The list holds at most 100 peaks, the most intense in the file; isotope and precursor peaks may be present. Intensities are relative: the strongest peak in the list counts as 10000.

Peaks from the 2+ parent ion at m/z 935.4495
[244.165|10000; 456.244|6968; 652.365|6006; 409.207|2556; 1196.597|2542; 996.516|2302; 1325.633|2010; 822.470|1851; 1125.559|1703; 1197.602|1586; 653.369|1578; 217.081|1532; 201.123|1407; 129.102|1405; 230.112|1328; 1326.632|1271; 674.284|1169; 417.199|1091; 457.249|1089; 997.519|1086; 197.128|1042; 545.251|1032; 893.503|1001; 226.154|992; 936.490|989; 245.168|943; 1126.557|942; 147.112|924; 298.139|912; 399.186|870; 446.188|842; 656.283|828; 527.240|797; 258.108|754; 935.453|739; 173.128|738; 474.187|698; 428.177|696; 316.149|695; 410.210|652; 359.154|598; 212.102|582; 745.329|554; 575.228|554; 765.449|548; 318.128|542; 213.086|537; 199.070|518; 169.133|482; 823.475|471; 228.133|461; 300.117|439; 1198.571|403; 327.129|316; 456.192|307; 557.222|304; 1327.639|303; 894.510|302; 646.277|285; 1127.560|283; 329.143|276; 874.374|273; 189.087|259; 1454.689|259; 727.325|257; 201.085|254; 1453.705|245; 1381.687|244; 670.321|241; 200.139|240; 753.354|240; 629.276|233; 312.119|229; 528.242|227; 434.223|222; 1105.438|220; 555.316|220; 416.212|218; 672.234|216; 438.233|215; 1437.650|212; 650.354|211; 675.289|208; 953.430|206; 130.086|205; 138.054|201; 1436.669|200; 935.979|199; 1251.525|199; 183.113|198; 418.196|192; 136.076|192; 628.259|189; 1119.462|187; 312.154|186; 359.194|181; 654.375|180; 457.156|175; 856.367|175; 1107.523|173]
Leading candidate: VTDTQEAECAGLPVPDPK
Reliability: confident, 99%
Next best: -
Mods: none
Error: +1.0 ppm
Intensity explained: 86%
Cleavages seen: 16 of 17
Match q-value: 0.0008
Protein: Tetratricopeptide repeat protein 1 (TTC1, A0A1D5QJN7)
Taxon: Macaca mulatta
Measured neutral mass: 1868.884 Da
Fragment matches: y1 (147.112), y2 (244.165), y3 (359.194), y4 (456.244), y5 (555.316), y6 (652.365), y7 (765.449), y8 (822.470), y9 (893.503), y10 (996.516), y11 (1125.559), y12 (1196.597), y13 (1325.633), y14 (1453.705), b2 (201.123), b3 (316.149), b4 (417.199), b5 (545.251), b7 (745.329), b8 (874.374), b11 (1105.438), y1-H2O (129.102), y1-NH3 (130.086), y2-H2O (226.154), y4-H2O (438.233), y14-NH3 (1436.669), b2-H2O (183.113), b3-H2O (298.139), b4-H2O (399.186), b5-H2O (527.240), b6-H2O (656.283), b7-H2O (727.325), b8-H2O (856.367), a2 (173.128), internal PV-CO (169.133), internal TD-CO (189.087), internal PV (197.128), internal TD-H2O (199.070), internal EA (201.085), internal TQ-H2O (212.102), internal PD (213.086), internal TD (217.081), internal TQ (230.112), internal QE (258.108), internal TDT-H2O (300.117), internal VPD (312.154), internal TDT (318.128), internal QEA (329.143), internal TQE (359.154), internal PVPD (409.207), internal TDTQ (446.188), y2 iso1 (245.168), internal PVPD iso1 (410.210), y4 iso1 (457.249), b5-H2O iso1 (528.242), y6 iso1 (653.369), y6 iso2 (654.375), y8 iso1 (823.475), y9 iso1 (894.510), y10 iso1 (997.519), y11 iso1 (1126.557), y11 iso2 (1127.560), y12 iso1 (1197.602), y13 iso1 (1326.632), y13 iso2 (1327.639)

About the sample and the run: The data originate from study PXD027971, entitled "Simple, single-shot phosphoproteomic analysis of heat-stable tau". Species listed for the study: Macaca mulatta and Rattus norvegicus. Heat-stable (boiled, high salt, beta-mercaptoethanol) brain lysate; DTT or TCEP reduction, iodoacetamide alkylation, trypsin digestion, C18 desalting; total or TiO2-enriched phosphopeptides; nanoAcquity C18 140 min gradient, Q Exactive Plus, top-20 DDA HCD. Conditions of this sample: material: dorsolateral prefrontal cortex; time: 15.5 years of age; age group: young; extract: heat-stable fraction, total lysate (unenriched). Proteins were proteolysed with trypsin.